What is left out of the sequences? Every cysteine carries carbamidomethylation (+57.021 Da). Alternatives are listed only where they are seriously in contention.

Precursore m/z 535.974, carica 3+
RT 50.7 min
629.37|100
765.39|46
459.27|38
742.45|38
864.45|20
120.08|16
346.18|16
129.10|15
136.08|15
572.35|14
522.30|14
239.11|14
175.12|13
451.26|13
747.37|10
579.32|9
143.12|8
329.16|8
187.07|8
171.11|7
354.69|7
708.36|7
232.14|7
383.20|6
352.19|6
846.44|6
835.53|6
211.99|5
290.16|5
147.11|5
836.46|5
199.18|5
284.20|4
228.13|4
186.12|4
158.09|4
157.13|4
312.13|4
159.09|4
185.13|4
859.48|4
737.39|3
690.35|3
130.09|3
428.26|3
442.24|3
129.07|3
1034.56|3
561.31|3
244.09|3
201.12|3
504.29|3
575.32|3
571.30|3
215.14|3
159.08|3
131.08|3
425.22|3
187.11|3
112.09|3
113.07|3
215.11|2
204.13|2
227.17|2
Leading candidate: HTIVAGEGVLGIINGR
Conf.: confident
Not ruled out: none close
Mods: none
Monoisotopic mass: 1604.8998 Da
Matched intensity: 81%
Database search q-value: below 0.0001
Neutral mass: 1604.900 Da
Ion assignments: 112.09: immonium R-NH3 | 129.07: internal AG | 143.12: internal VA-CO | 158.09: y1-NH3 | 159.08: internal GE-CO | 171.11: internal VA | 175.12: y1 | 187.07: internal GE | 199.18: internal II-CO | 215.11: y2-NH3 | 215.14: internal TI | 227.17: internal II | 228.13: internal IN | 232.14: y2 | 239.11: b2 | 244.09: internal GEG | 284.20: internal IVA | 290.16: b6^2 | 329.16: y3-NH3 | 346.18: y3 | 352.19: b3 | 354.69: b7^2 | 383.20: b8^2 | 442.24: y4-NH3 | 451.26: b4 | 459.27: y4 | 504.29: b5-H2O | 522.30: b5 | 561.31: b6-H2O | 572.35: y5 | 579.32: b6 | 629.37: y6 | 690.35: b7-H2O | 708.36: b7 | 737.39: a8 | 742.45: y7 | 747.37: b8-H2O | 765.39: b8 | 836.46: a9 | 846.44: b9-H2O | 864.45: b9 | 1034.56: b11

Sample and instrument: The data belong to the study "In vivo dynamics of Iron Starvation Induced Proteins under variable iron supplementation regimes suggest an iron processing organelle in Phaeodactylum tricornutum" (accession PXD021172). Sample organism: Phaeodactylum tricornutum. Sample conditions: material: cells. Digestion: trypsin. These spectra were measured on Q Exactive Plus.